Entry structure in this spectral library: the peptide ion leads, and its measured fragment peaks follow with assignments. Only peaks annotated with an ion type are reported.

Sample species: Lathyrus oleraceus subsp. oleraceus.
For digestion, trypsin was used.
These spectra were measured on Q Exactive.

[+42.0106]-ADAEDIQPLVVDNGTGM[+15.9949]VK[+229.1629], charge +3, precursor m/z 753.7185
• 114.055 → 29 b1+
• 201.087 → 26 a2+
• 229.082 → 100 b2+
• 230.170 → 38 whole tag
• 272.124 → 45 a3+
• 298.104 → 15 DAE-H2O internal
• 300.119 → 93 b3+
• 310.212 → 34 PLV internal
• 316.114 → 55 DAE internal
• 339.203 → 7 IQP internal
• 357.178 → 8 DIQ internal
• 376.276 → 93 y1+
• 409.281 → 5 PLVV internal
• 411.151 → 5 b4-H2O+
• 429.162 → 23 b4+
• 431.141 → 48 DAED internal
• 475.344 → 52 y2+
• 524.309 → 6 PLVVD internal
• 544.190 → 8 b5+
• 558.382 → 18 y3-CH4SO+
• 615.403 → 46 y4-CH4SO+
• 679.401 → 16 y4+
• 716.451 → 11 y5-CH4SO+
• 773.472 → 27 y6-CH4SO+
• 837.472 → 10 y6+
• 887.516 → 24 y7-CH4SO+
• 1002.542 → 31 y8-CH4SO+
• 1101.615 → 28 y9-CH4SO+
Match confidence: 99%

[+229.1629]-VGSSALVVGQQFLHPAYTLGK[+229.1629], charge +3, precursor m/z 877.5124
• 110.072 → 56 Imm-H
• 120.081 → 11 Imm-F
• 136.076 → 7 Imm-Y
• 141.102 → 4 PA-CO internal
• 169.097 → 11 PA internal
• 186.087 → 8 GQ internal
• 230.170 → 74 whole tag
• 251.150 → 3 LH internal
• 257.124 → 4 QQ internal
• 285.155 → 5 VGQ internal
• 301.244 → 8 a1+
• 314.146 → 5 GQQ internal
• 329.238 → 7 b1+
• 332.160 → 4 PAY internal
• 376.275 → 21 y1+
• 413.215 → 3 VGQQ internal
• 433.298 → 35 y2+
• 461.214 → 4 GQQF internal
• 546.380 → 16 y3+
• 560.322 → 10 b4+
• 603.365 → 4 a5+
• 631.361 → 39 b5+
• 647.431 → 16 y4+
• 716.448 → 7 a6+
• 744.445 → 79 b6+
• 810.492 → 14 y5+
• 815.516 → 3 a7+
• 843.514 → 100 b7+
• 881.529 → 10 y6+
• 942.580 → 27 b8+
• 978.582 → 59 y7+
• 999.603 → 11 b9+
• 1099.671 → 4 a10+
• 1127.659 → 18 b10+
• 1255.721 → 20 b11+
• 1515.866 → 4 b13+
Match confidence: 99%